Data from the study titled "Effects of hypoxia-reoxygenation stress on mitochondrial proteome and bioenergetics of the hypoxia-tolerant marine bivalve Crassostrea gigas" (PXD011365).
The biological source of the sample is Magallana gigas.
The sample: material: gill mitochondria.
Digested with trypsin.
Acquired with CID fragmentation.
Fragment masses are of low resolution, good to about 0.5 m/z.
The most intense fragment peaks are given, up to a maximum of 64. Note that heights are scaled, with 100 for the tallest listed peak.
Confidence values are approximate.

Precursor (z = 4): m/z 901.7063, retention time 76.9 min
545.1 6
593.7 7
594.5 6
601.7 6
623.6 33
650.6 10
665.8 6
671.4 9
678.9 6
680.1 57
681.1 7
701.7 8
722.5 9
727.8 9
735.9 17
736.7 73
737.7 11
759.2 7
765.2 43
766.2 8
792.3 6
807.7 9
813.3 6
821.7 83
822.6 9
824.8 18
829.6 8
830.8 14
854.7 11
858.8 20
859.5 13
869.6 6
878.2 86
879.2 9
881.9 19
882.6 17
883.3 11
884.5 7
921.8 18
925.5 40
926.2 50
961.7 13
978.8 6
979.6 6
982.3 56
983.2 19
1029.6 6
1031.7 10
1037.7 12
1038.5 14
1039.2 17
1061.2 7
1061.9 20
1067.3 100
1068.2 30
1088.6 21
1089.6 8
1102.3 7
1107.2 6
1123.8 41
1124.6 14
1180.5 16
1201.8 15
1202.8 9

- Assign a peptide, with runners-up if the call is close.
  GDIHAVESHGNQLLGLLSDMDTVLGSDSHFLLGR
Probability: 99%

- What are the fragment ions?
  623.6 is b12(2+), 680.1 is b13(2+), 722.5 is b7, 736.7 is b14(2+), 765.2 is b15(2+), 821.7 is b16(2+), 829.6 is y7, 878.2 is b17(2+), 921.8 is b18(2+), 925.5 is y17(2+), 961.7 is y27(3+), 982.3 is y18(2+), 1029.6 is y19-H2O(2+), 1031.7 is y9 or y29-H2O(3+), 1038.5 is y19(2+), 1067.3 is y20(2+), 1088.6 is y10, 1089.6 is y10 13C, 1102.3 is b21(2+), 1123.8 is y21(2+), 1180.5 is y22(2+), 1201.8 is y11, 1202.8 is y11 13C

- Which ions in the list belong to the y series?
  y7, y10, y11, y17, y18, y19, y20, y21, y22 and y27.